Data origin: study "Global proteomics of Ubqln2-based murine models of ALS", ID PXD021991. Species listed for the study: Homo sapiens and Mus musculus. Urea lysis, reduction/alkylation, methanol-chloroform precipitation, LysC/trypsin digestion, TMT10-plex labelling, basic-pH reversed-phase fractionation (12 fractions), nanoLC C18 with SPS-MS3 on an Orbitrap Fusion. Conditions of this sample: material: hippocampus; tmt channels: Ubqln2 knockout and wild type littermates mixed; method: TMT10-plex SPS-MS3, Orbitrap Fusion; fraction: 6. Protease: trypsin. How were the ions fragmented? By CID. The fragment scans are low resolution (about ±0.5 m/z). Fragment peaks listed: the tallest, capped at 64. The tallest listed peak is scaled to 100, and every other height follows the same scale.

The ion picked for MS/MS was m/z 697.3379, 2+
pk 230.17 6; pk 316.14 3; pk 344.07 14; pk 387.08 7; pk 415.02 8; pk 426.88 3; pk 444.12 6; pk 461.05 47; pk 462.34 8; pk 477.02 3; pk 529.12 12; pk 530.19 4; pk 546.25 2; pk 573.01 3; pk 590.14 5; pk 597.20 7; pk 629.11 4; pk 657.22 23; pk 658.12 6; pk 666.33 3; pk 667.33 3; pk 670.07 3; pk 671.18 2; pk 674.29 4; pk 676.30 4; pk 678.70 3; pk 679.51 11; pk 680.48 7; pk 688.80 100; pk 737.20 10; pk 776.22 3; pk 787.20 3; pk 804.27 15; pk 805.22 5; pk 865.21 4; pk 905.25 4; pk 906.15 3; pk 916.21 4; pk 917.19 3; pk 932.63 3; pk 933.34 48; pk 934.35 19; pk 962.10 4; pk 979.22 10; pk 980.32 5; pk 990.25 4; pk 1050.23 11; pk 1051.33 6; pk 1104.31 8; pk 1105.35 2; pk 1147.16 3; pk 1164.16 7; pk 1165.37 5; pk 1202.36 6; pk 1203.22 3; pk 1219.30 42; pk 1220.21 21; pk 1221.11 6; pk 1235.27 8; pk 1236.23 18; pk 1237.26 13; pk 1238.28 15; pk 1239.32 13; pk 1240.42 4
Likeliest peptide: (+229.16)-NANQFEGNDR
Chance of being right: 0.99
Theoretical neutral mass: 1392.6585 Da | Intensity explained: 56% | Bond coverage: 9 of 9 | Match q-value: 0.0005 | Neutral mass: 1392.661 Da | Order not shown by the fragments: none
Labelled peaks: 316.14 a1 | 344.07 b1 | 415.02 b2 | 444.12 y4-NH3 | 461.05 y4 | 529.12 b3 | 530.19 b3 isotope | 573.01 y5-NH3 | 590.14 y5 | 629.11 a4 | 657.22 b4 | 658.12 b4 isotope | 737.20 y6 | 787.20 b5-NH3 | 804.27 b5 | 805.22 b5 isotope | 865.21 y7 | 916.21 b6-NH3 | 917.19 b6-NH3 isotope | 933.34 b6 | 934.35 b6 isotope | 979.22 y8 | 980.32 y8 isotope | 990.25 b7 | 1050.23 y9 | 1051.33 y9 isotope | 1104.31 b8 | 1105.35 b8 isotope | 1202.36 b9-NH3 | 1203.22 b9-NH3 isotope | 1219.30 b9 | 1220.21 b9 isotope